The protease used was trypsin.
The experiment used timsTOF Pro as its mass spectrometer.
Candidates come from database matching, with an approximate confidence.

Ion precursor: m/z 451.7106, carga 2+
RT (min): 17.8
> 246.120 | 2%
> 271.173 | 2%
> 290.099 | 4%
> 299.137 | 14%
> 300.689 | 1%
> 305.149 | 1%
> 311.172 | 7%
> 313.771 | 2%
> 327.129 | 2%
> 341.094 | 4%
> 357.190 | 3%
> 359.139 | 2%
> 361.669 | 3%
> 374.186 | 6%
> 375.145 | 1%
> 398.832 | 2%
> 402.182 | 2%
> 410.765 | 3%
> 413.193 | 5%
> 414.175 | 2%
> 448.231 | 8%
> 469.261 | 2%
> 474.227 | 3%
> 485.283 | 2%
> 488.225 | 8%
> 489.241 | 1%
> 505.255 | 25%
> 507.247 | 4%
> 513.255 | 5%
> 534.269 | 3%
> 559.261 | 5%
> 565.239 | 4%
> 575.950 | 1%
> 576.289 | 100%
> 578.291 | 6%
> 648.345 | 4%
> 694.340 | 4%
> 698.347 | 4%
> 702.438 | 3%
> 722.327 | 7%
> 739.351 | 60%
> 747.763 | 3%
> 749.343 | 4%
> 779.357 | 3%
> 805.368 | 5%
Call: YYAGC(+57.02)IR
Confidence in the match: 99%
Modifications: carbamidomethylation on C5; Formula: C40H59N11O11S; Calculated mass: 901.4116 Da; Error: -5.5 ppm; Share of listed intensity explained: 69%; Bonds covered: 4 of 6
Fragment matches:
448.231: y(3)
505.255: y(4)
576.289: y(5)
739.351: y(6)
327.129: b(2)
271.173: y(2)-NH3
488.225: y(4)-NH3
559.261: y(5)-NH3
722.327: y(6)-NH3
361.669: y(6)-NH3²⁺
299.137: a(2)